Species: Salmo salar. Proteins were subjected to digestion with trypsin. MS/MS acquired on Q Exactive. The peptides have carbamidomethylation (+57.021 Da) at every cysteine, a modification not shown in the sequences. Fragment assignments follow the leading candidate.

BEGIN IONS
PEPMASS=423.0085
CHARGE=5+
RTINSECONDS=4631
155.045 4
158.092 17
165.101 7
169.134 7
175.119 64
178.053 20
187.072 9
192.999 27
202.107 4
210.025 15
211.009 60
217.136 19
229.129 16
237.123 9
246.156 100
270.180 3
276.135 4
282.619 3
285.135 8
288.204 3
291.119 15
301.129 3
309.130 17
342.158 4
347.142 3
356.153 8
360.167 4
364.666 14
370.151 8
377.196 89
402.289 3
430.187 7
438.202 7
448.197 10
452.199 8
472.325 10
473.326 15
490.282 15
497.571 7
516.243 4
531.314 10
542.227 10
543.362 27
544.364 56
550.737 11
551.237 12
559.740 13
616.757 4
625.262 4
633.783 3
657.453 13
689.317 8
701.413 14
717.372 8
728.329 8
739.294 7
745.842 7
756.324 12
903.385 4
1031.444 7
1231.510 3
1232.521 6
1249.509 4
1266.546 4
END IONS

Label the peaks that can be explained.
  175.119 y_1 +R
  246.156 y_2 +A
  377.196 y_3 +M
  490.282 y_4 +L
  309.130 b_3 +GNH
  756.324 b_6 +YFH
  903.385 b_7 +F
  452.199 b_7^2
  1031.444 b_8 +Q
  559.740 b_9^2 +S
  1249.509 b_10 +M
  625.262 b_10^2
  689.317 b_11^2 +K
  745.842 b_12^2 +I
  497.571 b_12^3
  158.092 y_1-NH3
  229.129 y_2-NH3
  360.167 y_3-NH3
  717.372 y_6-NH3
  155.045 b_2-NH3
  291.119 b_3-H2O
  301.129 b_5-H2O^2
  739.294 b_6-NH3
  370.151 b_6-NH3^2
  550.737 b_9-H2O^2
  551.237 b_9-NH3^2
  1231.510 b_10-H2O
  616.757 b_10-NH3^2
  728.329 a_6
  276.135 internal FQ
  285.135 internal FH
  448.197 internal HYF

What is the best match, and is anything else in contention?
GNHYFHFQSMKIMLMAR
How sure: 0.99